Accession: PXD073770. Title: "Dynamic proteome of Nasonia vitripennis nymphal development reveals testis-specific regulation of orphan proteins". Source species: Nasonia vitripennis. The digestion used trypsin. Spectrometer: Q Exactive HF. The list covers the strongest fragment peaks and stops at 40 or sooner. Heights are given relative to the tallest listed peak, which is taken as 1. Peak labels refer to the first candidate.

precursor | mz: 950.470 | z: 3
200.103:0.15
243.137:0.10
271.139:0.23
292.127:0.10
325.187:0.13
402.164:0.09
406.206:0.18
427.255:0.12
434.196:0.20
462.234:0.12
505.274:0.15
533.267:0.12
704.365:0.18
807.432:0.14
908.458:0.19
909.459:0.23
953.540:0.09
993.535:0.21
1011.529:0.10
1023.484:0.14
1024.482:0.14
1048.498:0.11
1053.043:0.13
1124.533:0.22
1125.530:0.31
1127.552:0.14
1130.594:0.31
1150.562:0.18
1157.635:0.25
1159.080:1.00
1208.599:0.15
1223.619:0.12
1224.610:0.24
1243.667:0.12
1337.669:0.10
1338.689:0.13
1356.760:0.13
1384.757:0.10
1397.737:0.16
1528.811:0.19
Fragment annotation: [(200.103, "b3"), (271.139, "b4"), (292.127, "int(GAY)"), (406.206, "a5"), (434.196, "b5"), (505.274, "a6"), (533.267, "b6"), (807.432, "y6"), (993.535, "y8"), (1053.043, "y18++"), (1130.594, "y9"), (1150.562, "y20-NH3++"), (1159.080, "y20++"), (1208.599, "y21++"), (1243.667, "y10"), (1356.760, "y11"), (1528.811, "y13")]
Peptide call: AAGAYVPDSFDNLGDLIHSVYEQLVR (0.90)
Mods: none; Molecular formula: C128H193N33O41; Calculated monoisotopic mass: 2848.4032 Da; Share of listed intensity explained: 51%